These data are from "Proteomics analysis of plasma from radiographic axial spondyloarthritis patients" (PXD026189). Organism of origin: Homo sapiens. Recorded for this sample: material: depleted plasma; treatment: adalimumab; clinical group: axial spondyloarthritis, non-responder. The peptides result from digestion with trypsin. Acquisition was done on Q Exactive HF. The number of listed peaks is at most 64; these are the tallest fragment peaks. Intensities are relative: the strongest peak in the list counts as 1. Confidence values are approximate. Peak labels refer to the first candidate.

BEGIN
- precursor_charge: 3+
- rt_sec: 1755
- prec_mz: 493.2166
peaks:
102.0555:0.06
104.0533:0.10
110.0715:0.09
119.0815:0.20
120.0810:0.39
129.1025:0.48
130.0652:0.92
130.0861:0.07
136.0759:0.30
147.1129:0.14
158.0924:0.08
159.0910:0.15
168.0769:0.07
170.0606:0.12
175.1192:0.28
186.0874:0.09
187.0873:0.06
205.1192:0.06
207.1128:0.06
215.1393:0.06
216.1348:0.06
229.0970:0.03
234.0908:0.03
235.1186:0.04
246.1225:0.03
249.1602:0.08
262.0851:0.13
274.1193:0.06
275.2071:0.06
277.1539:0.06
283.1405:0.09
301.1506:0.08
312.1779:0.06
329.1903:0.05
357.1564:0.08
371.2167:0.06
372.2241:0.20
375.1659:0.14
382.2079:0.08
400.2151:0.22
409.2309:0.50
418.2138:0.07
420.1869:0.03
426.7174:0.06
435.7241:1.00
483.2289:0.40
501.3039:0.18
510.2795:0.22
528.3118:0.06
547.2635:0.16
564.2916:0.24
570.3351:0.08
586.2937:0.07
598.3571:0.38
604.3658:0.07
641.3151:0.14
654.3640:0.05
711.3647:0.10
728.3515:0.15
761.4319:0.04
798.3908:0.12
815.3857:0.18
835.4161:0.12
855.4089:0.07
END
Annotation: 175.12 [y1] | 312.18 [y2] | 409.23 [y3] | 205.12 [y3++] | 510.28 [y4] | 641.32 [y5] | 728.35 [y6] | 815.39 [y7] | 262.09 [b2] | 158.09 [y1-NH3] | 234.09 [a2] | 104.05 [imm M] | 110.07 [imm H] | 159.09 [imm W]
Peptide: TC[Carbamidomethyl]QSWSSMTPHR [secure, 99%]
Molecular formula: C60H92N20O20S2
Calculated monoisotopic mass: 1476.6238 Da
Precursor mass error: +2.8 ppm
Intensity explained: 22%
Backbone bonds with an ion: 8 of 11
Species: Homo sapiens
Stretches of unproven order: T1-C2, Q3-W5